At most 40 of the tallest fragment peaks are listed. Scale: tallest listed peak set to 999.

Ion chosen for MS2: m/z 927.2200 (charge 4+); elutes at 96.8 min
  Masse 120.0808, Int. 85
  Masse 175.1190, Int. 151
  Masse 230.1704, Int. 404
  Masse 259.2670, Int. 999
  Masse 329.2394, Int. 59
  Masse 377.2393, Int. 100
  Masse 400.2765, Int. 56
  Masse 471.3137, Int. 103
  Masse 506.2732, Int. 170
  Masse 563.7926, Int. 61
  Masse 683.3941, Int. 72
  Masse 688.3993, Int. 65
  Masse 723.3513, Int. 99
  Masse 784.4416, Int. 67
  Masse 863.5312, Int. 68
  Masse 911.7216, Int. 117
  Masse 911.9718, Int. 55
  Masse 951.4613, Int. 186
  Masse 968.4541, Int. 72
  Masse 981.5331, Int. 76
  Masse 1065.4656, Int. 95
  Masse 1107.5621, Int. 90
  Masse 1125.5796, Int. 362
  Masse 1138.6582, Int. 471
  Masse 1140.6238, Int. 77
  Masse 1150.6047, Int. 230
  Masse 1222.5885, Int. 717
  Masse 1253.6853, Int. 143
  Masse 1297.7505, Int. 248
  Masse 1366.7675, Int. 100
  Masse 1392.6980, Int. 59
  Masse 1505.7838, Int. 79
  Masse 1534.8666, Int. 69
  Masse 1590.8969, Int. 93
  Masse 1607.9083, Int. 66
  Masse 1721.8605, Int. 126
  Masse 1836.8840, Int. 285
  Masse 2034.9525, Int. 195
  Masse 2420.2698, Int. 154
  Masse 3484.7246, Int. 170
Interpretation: [TMT6plex]-FWC[Carbamidomethyl]IDRN[Deamidated]GLLTDDM[Oxidation]DQLLDFQK[TMT6plex]PYAR (98%)
Modified residues: a TMT 6/10/11-plex tag on the N-terminus, carbamidomethylation on C3, deamidation on N7, oxidation on M14 and a TMT 6/10/11-plex tag on K22; Chemical formula: C160[13C]8H255N39[15N]2O49S2; Calculated monoisotopic mass: 3704.8373 Da; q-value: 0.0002; Species: Bacillus subtilis; Measured neutral mass: 3704.851 Da
Fragment annotation:
120.0808,Imm-F
175.1190,y1
230.1704,cleaved tag
377.2393,b1
506.2732,y4
723.3513,b3
863.5312,y5
951.4613,b5
1107.5621,b6
1138.6582,y7
1222.5885,b7
1253.6853,y8
1366.7675,y9
1392.6980,b9
1505.7838,b10
1590.8969,y11-NH3
1607.9083,y11
1721.8605,b12
1836.8840,b13
2034.9525,b15-CH4SO
2420.2698,y19-CH4SO

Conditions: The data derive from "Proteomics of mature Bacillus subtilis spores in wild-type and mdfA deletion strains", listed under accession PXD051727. Organism of origin: Bacillus subtilis PY79. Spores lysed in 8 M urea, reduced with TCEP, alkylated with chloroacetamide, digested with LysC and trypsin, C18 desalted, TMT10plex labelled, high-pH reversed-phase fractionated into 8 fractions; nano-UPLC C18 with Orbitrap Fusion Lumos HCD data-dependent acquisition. Sample details: strain: PY79; material: mature spores; extract: high pH reversed-phase peptide fraction; fraction: 5. Proteolytic enzyme: trypsin.